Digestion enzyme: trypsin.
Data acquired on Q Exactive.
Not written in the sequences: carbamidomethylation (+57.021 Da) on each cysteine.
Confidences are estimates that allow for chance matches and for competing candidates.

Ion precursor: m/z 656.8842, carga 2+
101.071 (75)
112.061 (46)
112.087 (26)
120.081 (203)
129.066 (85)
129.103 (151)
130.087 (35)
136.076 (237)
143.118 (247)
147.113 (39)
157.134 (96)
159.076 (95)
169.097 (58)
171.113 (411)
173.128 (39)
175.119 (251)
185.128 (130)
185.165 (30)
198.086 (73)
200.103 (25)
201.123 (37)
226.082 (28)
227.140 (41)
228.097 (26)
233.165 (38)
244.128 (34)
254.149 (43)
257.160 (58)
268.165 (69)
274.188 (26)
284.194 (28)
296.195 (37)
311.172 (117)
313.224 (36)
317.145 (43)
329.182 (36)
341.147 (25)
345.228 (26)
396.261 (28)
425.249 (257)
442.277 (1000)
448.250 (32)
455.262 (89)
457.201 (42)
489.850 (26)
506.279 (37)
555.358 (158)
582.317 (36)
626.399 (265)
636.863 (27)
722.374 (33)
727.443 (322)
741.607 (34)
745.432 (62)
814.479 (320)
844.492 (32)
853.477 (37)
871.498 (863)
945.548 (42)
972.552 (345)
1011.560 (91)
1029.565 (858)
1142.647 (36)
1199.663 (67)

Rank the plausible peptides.
IGLGTGSTAIPAVR, probability 99%

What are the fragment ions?
112.087 = R-NH3 immonium, 143.118 = a2, 157.134 = internal-AI-CO, 159.076 = internal-GT, 169.097 = internal-PA, 171.113 = b2, 175.119 = y1, 185.128 = internal-AI, 257.160 = y2-NH3, 268.165 = internal-PAV, 274.188 = y2, 284.194 = b3, 317.145 = internal-GSTA, 329.182 = internal-GLGT, 345.228 = y3, 425.249 = y4-NH3, 442.277 = y4, 506.279 = y11-H2O²⁺, 555.358 = y5, 626.399 = y6, 727.443 = y7, 814.479 = y8, 853.477 = b10-H2O, 871.498 = b10, 972.552 = y10, 1011.560 = y11-H2O, 1029.565 = y11, 1142.647 = y12, 1199.663 = y13

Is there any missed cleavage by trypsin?
No.

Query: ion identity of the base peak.
The peak at m/z 442.277 is assigned to y4, which represents the last 4 residues (PAVR), charge 1+.

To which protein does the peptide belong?
Ribose-5-phosphate isomerase A (rpiA, S6A8V6, Treponema pedis), residues 34 to 47.